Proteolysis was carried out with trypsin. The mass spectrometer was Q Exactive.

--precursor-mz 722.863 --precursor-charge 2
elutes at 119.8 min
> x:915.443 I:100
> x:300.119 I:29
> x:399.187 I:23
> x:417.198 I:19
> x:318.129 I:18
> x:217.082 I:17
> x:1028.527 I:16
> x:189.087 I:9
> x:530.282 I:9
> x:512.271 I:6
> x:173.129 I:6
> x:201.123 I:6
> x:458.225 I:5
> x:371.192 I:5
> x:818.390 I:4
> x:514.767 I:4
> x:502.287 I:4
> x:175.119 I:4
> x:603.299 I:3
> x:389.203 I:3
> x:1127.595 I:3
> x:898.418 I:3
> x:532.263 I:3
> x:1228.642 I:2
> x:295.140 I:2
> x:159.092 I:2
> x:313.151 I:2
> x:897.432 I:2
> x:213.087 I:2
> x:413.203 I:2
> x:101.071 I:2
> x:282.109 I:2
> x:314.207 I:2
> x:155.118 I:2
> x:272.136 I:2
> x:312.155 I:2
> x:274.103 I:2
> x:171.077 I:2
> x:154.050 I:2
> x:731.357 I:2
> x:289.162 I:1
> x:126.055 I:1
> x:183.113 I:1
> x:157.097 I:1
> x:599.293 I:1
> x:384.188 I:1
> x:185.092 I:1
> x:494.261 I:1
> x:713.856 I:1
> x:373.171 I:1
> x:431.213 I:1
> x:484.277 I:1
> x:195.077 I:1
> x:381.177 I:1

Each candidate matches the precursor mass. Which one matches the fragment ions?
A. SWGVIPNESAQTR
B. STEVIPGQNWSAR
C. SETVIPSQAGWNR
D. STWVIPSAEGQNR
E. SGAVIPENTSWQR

C, peptide SETVIPSQAGWNR. A count of matched b and y ions gives 1 for A, 11 for B, 16 for C, 4 for D and 1 for E.

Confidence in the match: 0.99
Peaks accounted for: 101.071 Q immonium, 157.097 internal-PS-CO, 159.092 W immonium, 173.129 internal-TV-CO, 175.119 y1+, 183.113 internal-TV-H2O, 185.092 internal-PS, 189.087 a2+, 201.123 internal-TV, 217.082 b2+, 272.136 y2-NH3+, 289.162 y2+, 295.140 internal-PSQ-H2O, 300.119 b3-H2O+, 313.151 internal-PSQ, 314.207 internal-TVI, 318.129 b3+, 384.188 internal-PSQA, 389.203 a4+, 399.187 b4-H2O+, 417.198 b4+, 458.225 y8++, 502.287 a5+, 512.271 b5-H2O+, 514.767 y9++, 530.282 b5+, 532.263 y4+, 603.299 y5+, 713.856 prec-H2O++, 731.357 y6+, 818.390 y7+, 897.432 y8-H2O+, 898.418 y8-NH3+, 915.443 y8+, 1028.527 y9+, 1127.595 y10+, 1228.642 y11+